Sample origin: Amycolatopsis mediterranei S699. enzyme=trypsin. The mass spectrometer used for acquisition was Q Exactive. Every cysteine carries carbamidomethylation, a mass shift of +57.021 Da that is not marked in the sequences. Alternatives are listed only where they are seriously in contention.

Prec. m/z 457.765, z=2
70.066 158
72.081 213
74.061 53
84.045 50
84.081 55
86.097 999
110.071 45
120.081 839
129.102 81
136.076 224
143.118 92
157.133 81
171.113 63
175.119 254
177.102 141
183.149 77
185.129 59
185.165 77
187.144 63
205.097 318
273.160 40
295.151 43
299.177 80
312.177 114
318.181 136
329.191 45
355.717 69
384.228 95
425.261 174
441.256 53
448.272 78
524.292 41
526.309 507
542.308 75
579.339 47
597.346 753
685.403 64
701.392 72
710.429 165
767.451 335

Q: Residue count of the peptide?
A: Number of residues: 8.

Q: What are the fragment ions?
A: 175.119 = y1+ | 312.177 = y2+ | 425.261 = y3+ | 526.309 = y4+ | 597.346 = y5+ | 299.177 = y5++ | 710.429 = y6+ | 355.717 = y6++ | 767.451 = y7+ | 384.228 = y7++ | 205.097 = b2+ | 318.181 = b3+ | 295.151 = y2-NH3+ | 579.339 = y5-H2O+ | 177.102 = a2+ | 143.118 = internal-GL-CO | 157.133 = internal-LA-CO | 171.113 = internal-GL | 185.129 = internal-LA | 74.061 = imm. T | 86.097 = imm. L/I | 110.071 = imm. H | 120.081 = imm. F

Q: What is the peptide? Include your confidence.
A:
- FGLATLHR | 99%
Probable second peptide in the scan: RVGGATYQVPIEVKPGR [z=4] - 329.191 = y3+ | 441.256 = b5+ | 542.308 = b6+ | 685.403 = y6+